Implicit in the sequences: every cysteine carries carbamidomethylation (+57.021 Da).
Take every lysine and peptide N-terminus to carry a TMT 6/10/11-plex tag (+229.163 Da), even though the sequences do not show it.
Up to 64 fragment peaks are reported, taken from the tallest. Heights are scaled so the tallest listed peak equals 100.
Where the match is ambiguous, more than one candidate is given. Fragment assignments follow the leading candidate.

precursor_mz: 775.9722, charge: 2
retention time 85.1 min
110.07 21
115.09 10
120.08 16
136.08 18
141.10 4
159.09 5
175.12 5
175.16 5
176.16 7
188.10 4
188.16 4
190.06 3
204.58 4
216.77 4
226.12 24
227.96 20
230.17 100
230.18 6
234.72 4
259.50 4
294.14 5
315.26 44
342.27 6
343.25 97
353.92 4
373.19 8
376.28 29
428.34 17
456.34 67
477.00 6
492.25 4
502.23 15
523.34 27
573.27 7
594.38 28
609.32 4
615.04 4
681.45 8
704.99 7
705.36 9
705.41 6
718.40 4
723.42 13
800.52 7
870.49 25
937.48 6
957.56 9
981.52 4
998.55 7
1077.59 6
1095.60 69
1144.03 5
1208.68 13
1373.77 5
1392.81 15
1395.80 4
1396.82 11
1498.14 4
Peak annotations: 376.28 y1 +K, 523.34 y2 +F, 594.38 y3 +A, 723.42 y4 +E, 870.49 y5 +F, 998.55 y6 +Q, 1095.60 y7 +P, 1208.68 y8 +L, 343.25 b1 +L, 456.34 b2 +L, 681.45 b4 +PQ, 957.56 b6 +FE, 705.41 y4-H2O, 981.52 y6-NH3, 1077.59 y7-H2O, 315.26 a1, 428.34 a2, 226.12 internal PQ, 373.19 internal PQF, 502.23 internal PQFE, 573.27 internal PQFEA, 120.08 imm. F, 230.17 intact tag
Call: LLPQFEAFK
How sure: 0.99
Lower-ranked matches: -
Molecular formula: C70[13C]8H121N13[15N]2O17 | Intensity explained: 73% | From protein: Phosphoribosylformylglycinamidine synthase (Pfas, P35421) | Organism: Drosophila melanogaster | Order taken from the database: none

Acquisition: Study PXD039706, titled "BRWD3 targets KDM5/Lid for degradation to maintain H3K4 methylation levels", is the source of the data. The sample analysed here came from Drosophila melanogaster. The protease used was trypsin. MS/MS on Orbitrap Fusion, fragmentation by HCD.